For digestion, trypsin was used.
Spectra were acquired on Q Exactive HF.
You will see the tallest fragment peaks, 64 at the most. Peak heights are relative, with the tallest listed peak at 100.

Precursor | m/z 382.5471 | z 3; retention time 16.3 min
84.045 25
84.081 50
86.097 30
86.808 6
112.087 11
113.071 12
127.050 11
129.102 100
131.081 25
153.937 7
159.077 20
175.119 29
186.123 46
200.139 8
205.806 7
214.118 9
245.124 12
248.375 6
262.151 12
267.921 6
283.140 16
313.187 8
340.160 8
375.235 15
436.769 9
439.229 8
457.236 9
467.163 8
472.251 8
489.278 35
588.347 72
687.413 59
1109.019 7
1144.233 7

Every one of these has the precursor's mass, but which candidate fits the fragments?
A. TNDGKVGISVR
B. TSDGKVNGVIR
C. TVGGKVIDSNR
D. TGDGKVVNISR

Answer: D
Matching b and y ions: 1 for A, 1 for B, 1 for C and 8 for D.

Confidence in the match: 99%
Peak identities:
ion	m/z
imm K-NH3	84.081
imm L/I	86.097
imm R-NH3	112.087
a2+	131.081
b2+	159.077
y1+	175.119
int. GK	186.123
int. VN	214.118
y2-NH3+	245.124
y2+	262.151
int. VVN	313.187
y3+	375.235
y8++	436.769
y4-NH3+	472.251
y4+	489.278
y5+	588.347
y6+	687.413